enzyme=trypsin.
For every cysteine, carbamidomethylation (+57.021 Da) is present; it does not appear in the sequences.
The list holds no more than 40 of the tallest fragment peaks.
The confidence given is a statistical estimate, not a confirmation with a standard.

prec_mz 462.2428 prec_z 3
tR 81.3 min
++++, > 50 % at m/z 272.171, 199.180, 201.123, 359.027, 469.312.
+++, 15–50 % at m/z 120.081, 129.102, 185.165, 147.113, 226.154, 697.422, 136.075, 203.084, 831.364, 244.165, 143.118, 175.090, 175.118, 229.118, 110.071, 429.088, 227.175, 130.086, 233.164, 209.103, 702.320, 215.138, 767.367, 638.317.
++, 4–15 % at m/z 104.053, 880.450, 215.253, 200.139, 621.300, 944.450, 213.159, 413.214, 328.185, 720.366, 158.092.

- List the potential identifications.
  1. IVDIIEAM[+15.9949]AHEK, confident, 99%

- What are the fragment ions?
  {"y1-18": 129.102, "a2": 185.165, "y1": 147.113, "y7": 831.364, "immonium H": 110.071, "y1-17": 130.086, "y6": 702.320, "y7-64": 767.367, "immonium M": 104.053, "y8-64": 880.450, "y8": 944.450, "b2": 213.159, "y3": 413.214, "b3": 328.185}

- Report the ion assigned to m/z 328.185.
  Ion: b3. m/z: 328.185. Corresponds to the first 3 residues (IVD), charge 1+.

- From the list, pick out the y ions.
  y1, y3, y6, y7 and y8.